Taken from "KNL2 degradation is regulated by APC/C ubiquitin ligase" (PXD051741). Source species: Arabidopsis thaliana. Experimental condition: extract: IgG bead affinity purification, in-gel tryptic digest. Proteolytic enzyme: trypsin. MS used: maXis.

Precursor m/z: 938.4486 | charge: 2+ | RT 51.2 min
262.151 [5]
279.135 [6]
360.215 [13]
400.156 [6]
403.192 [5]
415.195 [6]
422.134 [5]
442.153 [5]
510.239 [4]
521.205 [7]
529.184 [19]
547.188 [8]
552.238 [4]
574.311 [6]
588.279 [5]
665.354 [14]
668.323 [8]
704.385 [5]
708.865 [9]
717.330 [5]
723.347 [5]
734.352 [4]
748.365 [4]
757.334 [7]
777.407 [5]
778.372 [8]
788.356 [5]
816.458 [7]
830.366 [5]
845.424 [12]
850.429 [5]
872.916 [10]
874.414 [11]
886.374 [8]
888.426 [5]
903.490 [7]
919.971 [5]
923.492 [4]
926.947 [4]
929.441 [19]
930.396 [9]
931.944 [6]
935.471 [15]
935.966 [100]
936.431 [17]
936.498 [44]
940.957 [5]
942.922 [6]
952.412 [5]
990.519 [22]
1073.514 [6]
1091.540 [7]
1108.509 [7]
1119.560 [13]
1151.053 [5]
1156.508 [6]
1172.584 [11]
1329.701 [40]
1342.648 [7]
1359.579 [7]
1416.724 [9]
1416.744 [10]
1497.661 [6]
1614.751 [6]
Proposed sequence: GEEGSSPLESSLQDVVSR (very likely)
Theoretical neutral mass: 1874.8858 Da
Mass error: -1.7 ppm
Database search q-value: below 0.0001
Precursor neutral mass: 1874.883 Da
Order not shown by the fragments: G1-E2, E3-S5, P7-L8, L12-V16, S17-R18
Peak identities: y12 (1329.701); y9 (990.519); b6-H2O (529.184); precursor-H2O++ (929.441); y12++ (665.354); y10 (1119.560); y16++ (845.424); y13 (1416.724); y13++ (708.865); b9 (886.374); y7 (816.458); b8 (757.334); y8 (903.490); b15-H2O (1497.661); b16 (1614.751); y2 (262.151); b5-H2O (442.153)